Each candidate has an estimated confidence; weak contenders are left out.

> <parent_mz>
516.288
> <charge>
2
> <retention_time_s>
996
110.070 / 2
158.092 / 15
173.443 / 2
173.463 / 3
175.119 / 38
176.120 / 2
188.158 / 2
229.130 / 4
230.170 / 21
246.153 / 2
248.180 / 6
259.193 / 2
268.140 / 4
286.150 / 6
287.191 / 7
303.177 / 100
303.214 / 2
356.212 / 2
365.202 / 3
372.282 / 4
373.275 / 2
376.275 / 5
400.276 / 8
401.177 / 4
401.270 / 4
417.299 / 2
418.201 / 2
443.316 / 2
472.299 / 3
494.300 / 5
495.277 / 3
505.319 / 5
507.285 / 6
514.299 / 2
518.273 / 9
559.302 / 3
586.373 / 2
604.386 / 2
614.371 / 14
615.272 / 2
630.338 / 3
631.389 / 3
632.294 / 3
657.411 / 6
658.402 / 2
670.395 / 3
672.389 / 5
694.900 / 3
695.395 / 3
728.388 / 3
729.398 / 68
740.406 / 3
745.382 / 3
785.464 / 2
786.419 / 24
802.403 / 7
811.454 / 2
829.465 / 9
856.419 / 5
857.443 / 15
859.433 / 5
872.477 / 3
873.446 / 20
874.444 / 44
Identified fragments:
175.119: y1 +R
246.153: y2 +A
303.177: y3 +G
418.201: y4 +D
632.294: y6 +DV
745.382: y7 +L
287.191: b1 +(+229.16)-G
400.276: b2 +L
614.371: b4 +DV
729.398: b5 +D
786.419: b6 +G
857.443: b7 +A
158.092: y1-NH3
229.130: y2-NH3
286.150: y3-NH3
401.177: y4-NH3
615.272: y6-NH3
259.193: a1
372.282: a2
586.373: a4
829.465: a7
507.285: precursor-H2O^2+
230.170: cleaved tag
176.120: y1 M+1
Peptide call: (+229.16)-GLDVDGAR (almost certain)
Elemental formula: C40[13C]4H75N12[15N]O15
Theoretical neutral mass: 1030.5610 Da
Cleavages seen: 6 of 7
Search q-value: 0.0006
Observed mass: 1030.561 Da

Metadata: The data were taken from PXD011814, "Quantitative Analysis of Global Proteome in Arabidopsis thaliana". This sample is of Arabidopsis thaliana origin. Experimental condition: material: seedling. Digestion protease: trypsin. Spectra from Q Exactive, fragmentation method HCD.